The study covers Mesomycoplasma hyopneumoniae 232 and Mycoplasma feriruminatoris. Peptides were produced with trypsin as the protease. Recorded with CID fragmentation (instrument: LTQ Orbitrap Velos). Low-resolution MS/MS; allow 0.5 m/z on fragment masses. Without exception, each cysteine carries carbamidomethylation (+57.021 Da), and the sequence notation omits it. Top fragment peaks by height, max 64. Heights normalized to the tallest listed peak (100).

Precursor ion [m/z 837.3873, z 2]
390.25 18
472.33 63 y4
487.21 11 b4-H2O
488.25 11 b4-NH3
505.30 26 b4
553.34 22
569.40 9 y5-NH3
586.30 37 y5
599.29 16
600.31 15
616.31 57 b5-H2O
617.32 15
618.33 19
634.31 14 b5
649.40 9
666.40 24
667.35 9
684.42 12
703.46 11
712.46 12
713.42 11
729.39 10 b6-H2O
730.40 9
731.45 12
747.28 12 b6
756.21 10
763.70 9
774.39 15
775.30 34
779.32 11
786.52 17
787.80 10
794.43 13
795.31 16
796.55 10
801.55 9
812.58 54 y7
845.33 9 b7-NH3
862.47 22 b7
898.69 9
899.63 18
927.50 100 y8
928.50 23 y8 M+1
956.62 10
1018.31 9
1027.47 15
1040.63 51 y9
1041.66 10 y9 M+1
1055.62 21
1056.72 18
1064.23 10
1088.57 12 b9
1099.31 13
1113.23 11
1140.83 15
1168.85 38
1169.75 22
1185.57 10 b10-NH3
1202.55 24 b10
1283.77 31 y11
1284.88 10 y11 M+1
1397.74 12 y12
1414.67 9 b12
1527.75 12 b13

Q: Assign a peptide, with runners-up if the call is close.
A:
#1 EFNNELDPENPDIK (near certain, 99%)

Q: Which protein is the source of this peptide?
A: Uncharacterized protein (mhp108, Q601U3, Mesomycoplasma hyopneumoniae), residues 467 to 480.